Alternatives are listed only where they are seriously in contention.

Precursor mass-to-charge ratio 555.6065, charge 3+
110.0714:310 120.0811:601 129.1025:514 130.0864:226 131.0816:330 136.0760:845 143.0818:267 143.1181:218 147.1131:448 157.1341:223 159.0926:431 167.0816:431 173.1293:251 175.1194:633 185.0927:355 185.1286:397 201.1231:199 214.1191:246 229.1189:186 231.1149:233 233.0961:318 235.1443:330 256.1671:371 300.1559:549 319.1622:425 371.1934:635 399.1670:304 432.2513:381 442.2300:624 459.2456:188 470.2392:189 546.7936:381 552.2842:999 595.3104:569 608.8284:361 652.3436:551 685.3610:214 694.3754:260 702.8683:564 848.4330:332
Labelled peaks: 175.1194 y1 | 459.2456 y7++ | 552.2842 y8++ | 608.8284 y9++ | 652.3436 y10++ | 702.8683 y11++ | 233.0961 a2 | 159.0926 imm W
Assignment: EMTSIWQTDELRR
Assignment confidence: 99%
Close rivals: nothing close
Mods: none
Precursor error: -0.7 ppm
Share of listed intensity explained: 25%
Bond coverage: 6 of 12
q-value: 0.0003
Order not shown by the fragments: E1-M2, Q7-R12

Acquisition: Proteins were digested with trypsin. The fragments were produced by HCD.